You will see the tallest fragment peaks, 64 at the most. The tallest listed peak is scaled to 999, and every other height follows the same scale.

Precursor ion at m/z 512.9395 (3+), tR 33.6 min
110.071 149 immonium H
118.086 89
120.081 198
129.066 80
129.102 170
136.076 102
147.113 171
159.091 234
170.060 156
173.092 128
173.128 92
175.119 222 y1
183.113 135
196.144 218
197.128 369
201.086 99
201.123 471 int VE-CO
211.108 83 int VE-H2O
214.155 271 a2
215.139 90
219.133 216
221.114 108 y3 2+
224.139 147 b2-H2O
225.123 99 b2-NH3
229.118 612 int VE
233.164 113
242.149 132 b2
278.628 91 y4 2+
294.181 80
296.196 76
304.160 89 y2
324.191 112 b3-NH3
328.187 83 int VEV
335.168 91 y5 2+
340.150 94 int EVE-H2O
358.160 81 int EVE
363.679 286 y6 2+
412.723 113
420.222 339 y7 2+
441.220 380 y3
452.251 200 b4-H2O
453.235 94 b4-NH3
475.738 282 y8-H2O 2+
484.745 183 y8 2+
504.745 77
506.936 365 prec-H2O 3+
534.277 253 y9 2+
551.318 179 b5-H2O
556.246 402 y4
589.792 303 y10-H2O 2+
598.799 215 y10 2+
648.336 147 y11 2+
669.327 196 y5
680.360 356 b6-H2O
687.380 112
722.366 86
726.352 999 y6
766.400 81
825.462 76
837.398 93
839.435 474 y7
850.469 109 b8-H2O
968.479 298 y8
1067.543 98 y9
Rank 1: QLVEVELGLDHER
ID confidence: very strong, 99%
Close rivals: none
Chemical formula: C66H109N19O23 | Theoretical neutral mass: 1535.7944 Da | Precursor mass error: +1.5 ppm | Bonds covered: 11 of 12 | Protein: Eukaryotic translation initiation factor 3 subunit M (NEZAVI_LOCUS5702, A0A9P0H456) | Protein's organism: Nezara viridula

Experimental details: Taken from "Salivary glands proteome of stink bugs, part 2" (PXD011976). The sample was obtained from Nezara viridula. Sample details: material: salivary glands; sex and stage: mature female; extract: soluble protein extract, trypsin digest. Proteolysis was carried out with trypsin. Mass spectrometer: Q Exactive Plus.